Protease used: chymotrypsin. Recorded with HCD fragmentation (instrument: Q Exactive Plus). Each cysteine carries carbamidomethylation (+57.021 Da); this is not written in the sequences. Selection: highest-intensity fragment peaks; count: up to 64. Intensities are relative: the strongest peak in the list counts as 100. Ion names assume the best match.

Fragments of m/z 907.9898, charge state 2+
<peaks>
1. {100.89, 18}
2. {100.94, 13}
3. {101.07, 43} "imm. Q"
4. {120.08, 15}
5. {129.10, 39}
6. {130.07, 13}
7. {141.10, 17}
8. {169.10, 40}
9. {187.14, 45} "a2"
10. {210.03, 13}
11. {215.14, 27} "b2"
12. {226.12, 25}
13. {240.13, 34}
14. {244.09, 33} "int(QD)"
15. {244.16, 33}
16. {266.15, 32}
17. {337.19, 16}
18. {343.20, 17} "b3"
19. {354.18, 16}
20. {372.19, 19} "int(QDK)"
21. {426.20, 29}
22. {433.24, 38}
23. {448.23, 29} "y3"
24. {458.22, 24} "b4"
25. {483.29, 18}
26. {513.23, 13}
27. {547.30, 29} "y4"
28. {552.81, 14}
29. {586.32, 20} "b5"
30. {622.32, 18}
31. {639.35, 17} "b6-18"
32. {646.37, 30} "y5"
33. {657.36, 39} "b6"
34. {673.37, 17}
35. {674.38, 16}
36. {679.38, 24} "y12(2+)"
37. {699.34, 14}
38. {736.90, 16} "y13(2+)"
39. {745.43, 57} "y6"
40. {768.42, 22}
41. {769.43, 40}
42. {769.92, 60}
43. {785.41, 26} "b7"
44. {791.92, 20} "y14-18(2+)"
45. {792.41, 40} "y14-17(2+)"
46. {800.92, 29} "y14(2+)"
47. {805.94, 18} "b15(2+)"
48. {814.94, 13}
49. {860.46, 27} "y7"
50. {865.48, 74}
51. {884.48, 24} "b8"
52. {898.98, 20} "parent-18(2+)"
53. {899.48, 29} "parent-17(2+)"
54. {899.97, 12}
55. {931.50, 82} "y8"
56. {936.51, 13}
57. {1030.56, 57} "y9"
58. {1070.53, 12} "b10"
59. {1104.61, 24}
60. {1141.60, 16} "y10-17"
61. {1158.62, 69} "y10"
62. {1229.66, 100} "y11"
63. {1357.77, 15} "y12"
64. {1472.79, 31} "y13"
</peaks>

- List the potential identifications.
  TLQDKAQVADVVVSRW (confidence 0.99)